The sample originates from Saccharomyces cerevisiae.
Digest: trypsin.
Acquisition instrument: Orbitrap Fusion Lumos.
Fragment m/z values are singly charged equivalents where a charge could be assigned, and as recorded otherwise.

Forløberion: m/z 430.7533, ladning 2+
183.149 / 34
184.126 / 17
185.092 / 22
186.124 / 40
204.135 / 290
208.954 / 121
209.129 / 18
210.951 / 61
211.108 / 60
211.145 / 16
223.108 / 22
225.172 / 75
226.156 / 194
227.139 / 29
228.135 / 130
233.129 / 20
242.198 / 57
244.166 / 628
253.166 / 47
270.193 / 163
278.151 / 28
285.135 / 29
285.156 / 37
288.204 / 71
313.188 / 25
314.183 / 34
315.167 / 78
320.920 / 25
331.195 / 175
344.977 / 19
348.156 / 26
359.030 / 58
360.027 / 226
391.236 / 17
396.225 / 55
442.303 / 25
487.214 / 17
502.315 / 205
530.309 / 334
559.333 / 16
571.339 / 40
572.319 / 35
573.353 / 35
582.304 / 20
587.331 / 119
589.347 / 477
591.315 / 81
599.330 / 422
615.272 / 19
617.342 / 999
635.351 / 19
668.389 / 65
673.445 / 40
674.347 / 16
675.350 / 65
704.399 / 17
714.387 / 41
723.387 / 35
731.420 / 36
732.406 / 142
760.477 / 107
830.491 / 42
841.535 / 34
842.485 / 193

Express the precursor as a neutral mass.
Mass (neutral) 859.492 Da, computed as (m/z − 1.00728) × 2.

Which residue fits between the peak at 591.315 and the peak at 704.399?
Peak-to-peak difference 113.084; matches leucine or isoleucine (L/I), residue mass 113.084.

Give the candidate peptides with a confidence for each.
RIPYSPK (high, 99%)

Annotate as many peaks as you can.
183.149 IP-CO internal, 185.092 SP internal, 211.145 IP internal, 226.156 y2-H2O, 227.139 y2-NH3, 242.198 a2, 244.166 y2, 253.166 b2-NH3, 270.193 b2, 313.188 y3-H2O, 331.195 y3, 348.156 PYS internal, 502.315 a4, 530.309 b4, 589.347 a5, 591.315 y5, 599.330 b5-H2O, 617.342 b5, 704.399 y6

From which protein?
Eukaryotic translation initiation factor 3 subunit C (NIP1, P32497), residues 644 to 650.

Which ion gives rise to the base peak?
mz=617.342; ion=b5; description=the first 5 residues (RIPYS), charge 1+

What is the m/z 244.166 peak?
m/z 244.166: y2, the last 2 residues (PK), charge 1+.

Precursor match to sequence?
Theoretical m/z 430.7531; mass error +0.5 ppm.